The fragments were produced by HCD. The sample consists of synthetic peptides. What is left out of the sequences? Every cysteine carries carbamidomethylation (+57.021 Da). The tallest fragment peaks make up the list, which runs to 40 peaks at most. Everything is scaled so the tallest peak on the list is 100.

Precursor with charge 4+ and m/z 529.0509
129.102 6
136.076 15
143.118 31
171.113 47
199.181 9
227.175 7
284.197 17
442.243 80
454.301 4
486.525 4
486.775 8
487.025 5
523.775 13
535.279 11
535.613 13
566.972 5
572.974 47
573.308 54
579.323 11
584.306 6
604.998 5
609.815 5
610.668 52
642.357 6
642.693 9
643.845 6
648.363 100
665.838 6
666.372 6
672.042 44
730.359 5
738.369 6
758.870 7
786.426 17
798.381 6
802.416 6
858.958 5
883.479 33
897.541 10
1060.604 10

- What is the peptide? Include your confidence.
  VALLLKEQTAYPPTHYIR
Reliability: 0.99

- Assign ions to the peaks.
  648.363  y16³⁺
442.243  y7²⁺
573.308  y14³⁺+i
610.668  y15³⁺
171.113  b2
572.974  y14³⁺
672.042  y17³⁺
883.479  y7
143.118  a2
284.197  b3
786.426  y6
136.076  Y immonium
523.775  y8²⁺
535.613  y13³⁺+i
535.279  y13³⁺
199.181  internal LL-CO
486.775  y16⁴⁺+i
227.175  internal LL
738.369  y12²⁺
802.416  y13²⁺
858.958  y14²⁺
609.815  y10²⁺
487.025  y16⁴⁺+2i
486.525  y16⁴⁺